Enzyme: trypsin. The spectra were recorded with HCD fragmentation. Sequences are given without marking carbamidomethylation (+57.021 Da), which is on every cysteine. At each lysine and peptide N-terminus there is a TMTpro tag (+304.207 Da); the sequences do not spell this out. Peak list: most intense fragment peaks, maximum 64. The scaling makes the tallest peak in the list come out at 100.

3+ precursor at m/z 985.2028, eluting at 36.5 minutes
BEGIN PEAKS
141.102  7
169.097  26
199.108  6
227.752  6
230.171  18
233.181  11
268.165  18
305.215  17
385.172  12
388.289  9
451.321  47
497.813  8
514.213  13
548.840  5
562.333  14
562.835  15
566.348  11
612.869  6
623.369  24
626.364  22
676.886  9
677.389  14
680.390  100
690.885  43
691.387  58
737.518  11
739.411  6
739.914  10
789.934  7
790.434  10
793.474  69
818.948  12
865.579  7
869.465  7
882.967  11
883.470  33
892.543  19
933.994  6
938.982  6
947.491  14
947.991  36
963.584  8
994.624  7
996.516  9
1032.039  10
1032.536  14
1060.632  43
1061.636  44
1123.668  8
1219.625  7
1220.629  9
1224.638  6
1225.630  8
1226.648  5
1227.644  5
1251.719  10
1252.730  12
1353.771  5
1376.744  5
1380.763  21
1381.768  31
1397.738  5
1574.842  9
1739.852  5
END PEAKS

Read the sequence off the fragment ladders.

The precursor ion at m/z 985.2028 carries charge 3+, so its neutral mass is 2952.587 Da.

The y ladder begins at 19.018 (water plus a proton) and is read from the C-terminus:
y1 451.321: +432.303 = K(+304.21)
y2 566.348: +115.027 = D
y3 623.369: +57.021 = G
y4 680.390: +57.021 = G
y5 793.474: +113.084 = L/I
y6 892.543: +99.069 = V
y7 963.584: +71.041 = A
y8 1060.632: +97.048 = P
Remaining mass between the last y ion and MH+: 1892.96 = a gap (residues unknown)

The b series goes from the N-terminus, and its starting value is a proton (1.007):
b1 737.518: +736.511 = K(+304.21) with the terminal +304.21
b2 865.579: +128.061 = Q
b3 994.624: +129.045 = E
b4 1123.668: +129.044 = E
b5 1251.719: +128.051 = Q
b6 1380.763: +129.044 = E

Between the cleavages of b 1380.763 and y 1060.632, by the precursor mass: 513.21 = a gap (residues unknown)

The steps fix KQEEQE{513.21}PAVLGGDK, where a mass stands for residues that they leave open. Each L may be isoleucine.

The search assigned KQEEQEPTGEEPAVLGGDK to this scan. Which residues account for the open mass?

PTGEE accounts for the 513.21 gap (calc. 513.207).
The whole peptide comes to 2952.586 Da, against 2952.587 measured.

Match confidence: high
Peak labels:
141.102	PA-CO internal
169.097	PA internal
199.108	PT internal
268.165	PAV internal
305.215	tag ion
385.172	EPTG internal
451.321	y1
497.813	b3++
514.213	PTGEE internal
562.333	b4++
562.835	b4++ isotope
566.348	y2
623.369	y3
626.364	b5++
680.390	y4
690.885	b6++
691.387	b6++ isotope
737.518	b1
739.411	b7++
739.914	b7++ isotope
789.934	b8++
790.434	b8++ isotope
793.474	y5
865.579	b2
882.967	b10++
892.543	y6
938.982	b11-NH3++
947.491	b11++
963.584	y7
994.624	b3
1060.632	y8
1061.636	y8 isotope
1123.668	b4
1251.719	b5
1252.730	b5 isotope
1380.763	b6
1381.768	b6 isotope